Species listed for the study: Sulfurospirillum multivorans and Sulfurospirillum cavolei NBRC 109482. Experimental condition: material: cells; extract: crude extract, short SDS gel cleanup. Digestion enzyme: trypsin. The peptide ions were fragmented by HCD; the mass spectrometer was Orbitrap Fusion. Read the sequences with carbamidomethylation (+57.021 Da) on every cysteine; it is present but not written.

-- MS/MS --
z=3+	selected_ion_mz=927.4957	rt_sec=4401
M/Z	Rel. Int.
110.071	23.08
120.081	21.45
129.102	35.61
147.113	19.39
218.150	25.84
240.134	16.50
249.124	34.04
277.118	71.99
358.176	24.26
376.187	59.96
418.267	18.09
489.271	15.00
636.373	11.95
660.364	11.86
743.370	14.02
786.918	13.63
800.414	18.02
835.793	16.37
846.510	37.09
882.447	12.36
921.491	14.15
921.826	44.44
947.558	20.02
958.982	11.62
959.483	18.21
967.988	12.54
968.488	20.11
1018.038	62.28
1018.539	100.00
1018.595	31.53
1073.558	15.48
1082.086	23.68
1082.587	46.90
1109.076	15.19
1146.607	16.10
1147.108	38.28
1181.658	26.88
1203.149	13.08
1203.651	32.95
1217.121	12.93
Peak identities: 147.113 -> y1 +K | 218.150 -> y2 +A | 418.267 -> y4 +SL | 636.373 -> y6 +AF | 846.510 -> y8 +PI | 947.558 -> y9 +T | 1018.595 -> y10 +A | 1181.658 -> y11 +Y | 1018.038 -> y19^2 | 1082.086 -> y20^2 +K | 1146.607 -> y21^2 +E | 1203.149 -> y22^2 +L | 277.118 -> b2 +EF | 376.187 -> b3 +V | 489.271 -> b4 +L | 800.414 -> b14^2 | 967.988 -> b17^2 +YAT | 129.102 -> y1-H2O | 358.176 -> b3-H2O | 958.982 -> b17-H2O^2 | 959.483 -> b17-NH3^2 | 1217.121 -> b22-NH3^2 | 249.124 -> a2 | 921.491 -> parent-H2O^3 | 921.826 -> parent-NH3^3 | 110.071 -> H immonium | 120.081 -> F immonium | 968.488 -> b17^2 13C | 1018.539 -> y19^2 13C | 1082.587 -> y20^2 13C | 1147.108 -> y21^2 13C | 1203.651 -> y22^2 13C
Putative peptide: EFVLEKPTNLSFGHYATPIAFSLAK
Probability: 0.99
Modified residues: none
Formula: C132H198N30O36
Calculated mass: 2779.4585 Da
Explained intensity: 89%
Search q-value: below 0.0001
Source protein: Arginine--tRNA ligase (argS, A0AA86AJU2)
Order not shown by the fragments: E1-F2, P7-H14, P18-I19, A20-F21, S22-L23